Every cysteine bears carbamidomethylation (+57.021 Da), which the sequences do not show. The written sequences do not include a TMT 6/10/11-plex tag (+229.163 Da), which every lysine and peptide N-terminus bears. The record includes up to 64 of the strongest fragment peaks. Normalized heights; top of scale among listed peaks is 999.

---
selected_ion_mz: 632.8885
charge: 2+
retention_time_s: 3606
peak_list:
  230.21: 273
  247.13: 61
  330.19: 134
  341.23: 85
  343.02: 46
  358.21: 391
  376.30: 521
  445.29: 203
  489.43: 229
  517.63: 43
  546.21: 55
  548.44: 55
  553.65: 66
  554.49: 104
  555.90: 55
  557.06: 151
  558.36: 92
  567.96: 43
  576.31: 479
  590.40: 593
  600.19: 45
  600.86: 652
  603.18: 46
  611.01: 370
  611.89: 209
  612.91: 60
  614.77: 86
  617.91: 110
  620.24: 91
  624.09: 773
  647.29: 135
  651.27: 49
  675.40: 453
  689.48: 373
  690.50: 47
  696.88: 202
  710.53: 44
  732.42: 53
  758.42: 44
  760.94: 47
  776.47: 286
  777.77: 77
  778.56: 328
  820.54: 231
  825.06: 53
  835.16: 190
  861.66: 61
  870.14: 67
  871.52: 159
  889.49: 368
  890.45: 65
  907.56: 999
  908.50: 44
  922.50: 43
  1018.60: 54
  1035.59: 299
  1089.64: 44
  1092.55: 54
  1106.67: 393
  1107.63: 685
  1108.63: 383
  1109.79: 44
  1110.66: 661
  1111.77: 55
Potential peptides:
1. QSMVTLK	0.99
Mods: only the fixed ones; Calculated monoisotopic mass: 1263.7626 Da; Mass error: -0.2 ppm; Matched intensity: 49%; Backbone bonds with an ion: 6 of 6; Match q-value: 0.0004; Protein: Deubiquitinating protein VCPIP1 (VCPIP1, Q96JH7); Residues: 786-792; Taxon: Homo sapiens
Interpreted peaks:
- y(1) +K, 376.30
- y(2) +L, 489.43
- y(3) +T, 590.40
- y(4) +V, 689.48
- y(5) +M, 820.54
- y(6) +S, 907.56
- b(1) +Q, 358.21
- b(2) +S, 445.29
- b(3) +M, 576.31
- b(4) +V, 675.40
- b(5) +T, 776.47
- b(6) +L, 889.49
- b(3)-H2O, 558.36
- b(5)-H2O, 758.42
- b(6)-H2O, 871.52
- a(1), 330.19
- a(3), 548.44
- precursor-H2O++, 624.09
- y(4) 13C, 690.50
- y(6) 13C, 908.50

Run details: Species sampled: Homo sapiens. Sample conditions: fraction: 17. Proteolytic enzyme: trypsin. Instrument used: Orbitrap Fusion Lumos. Fragmentation used: CID. Fragment tolerance: 0.5 m/z.